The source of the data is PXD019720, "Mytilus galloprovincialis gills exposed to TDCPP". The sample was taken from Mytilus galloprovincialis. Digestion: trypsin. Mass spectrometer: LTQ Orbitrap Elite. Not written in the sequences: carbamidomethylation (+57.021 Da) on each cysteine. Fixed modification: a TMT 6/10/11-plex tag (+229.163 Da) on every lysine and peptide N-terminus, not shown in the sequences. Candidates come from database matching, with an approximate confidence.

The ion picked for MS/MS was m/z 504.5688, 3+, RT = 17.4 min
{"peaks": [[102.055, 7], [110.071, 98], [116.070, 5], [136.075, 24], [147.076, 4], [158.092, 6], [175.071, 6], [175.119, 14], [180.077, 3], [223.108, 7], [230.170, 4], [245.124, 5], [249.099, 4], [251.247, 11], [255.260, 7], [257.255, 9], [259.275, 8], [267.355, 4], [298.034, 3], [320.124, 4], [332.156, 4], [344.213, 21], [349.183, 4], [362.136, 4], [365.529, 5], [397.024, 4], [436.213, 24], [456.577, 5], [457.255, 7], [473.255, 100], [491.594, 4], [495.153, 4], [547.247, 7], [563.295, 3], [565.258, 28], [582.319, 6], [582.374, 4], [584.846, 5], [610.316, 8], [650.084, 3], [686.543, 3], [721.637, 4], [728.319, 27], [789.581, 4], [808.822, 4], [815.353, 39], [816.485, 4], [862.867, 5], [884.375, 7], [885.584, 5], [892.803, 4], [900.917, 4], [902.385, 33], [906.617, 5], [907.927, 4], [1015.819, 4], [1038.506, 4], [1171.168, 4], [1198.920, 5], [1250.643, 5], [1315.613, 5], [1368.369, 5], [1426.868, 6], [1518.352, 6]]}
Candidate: NEHSSYESSSR - firm, 99%
Chemical formula: C58[13C]4H95N18[15N]O25
Mass error: -0.4 ppm
Intensity explained: 70%
Cleavages seen: 9 of 10
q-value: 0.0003
Neutral mass: 1510.685 Da
Fragment annotation:
b2: 473.255
imm(H): 110.071
y7: 815.353
y8: 902.385
y5: 565.258
y6: 728.319
y4: 436.213
imm(Y): 136.075
b1: 344.213
y1: 175.119
b3: 610.316
imm(E): 102.055
y5-H2O: 547.247
y8-H2O: 884.375
int(SS): 175.071
a3: 582.319
y1-NH3: 158.092
y2-NH3: 245.124
intact tag: 230.170
y3: 349.183
y3-NH3: 332.156
int(SS-CO): 147.076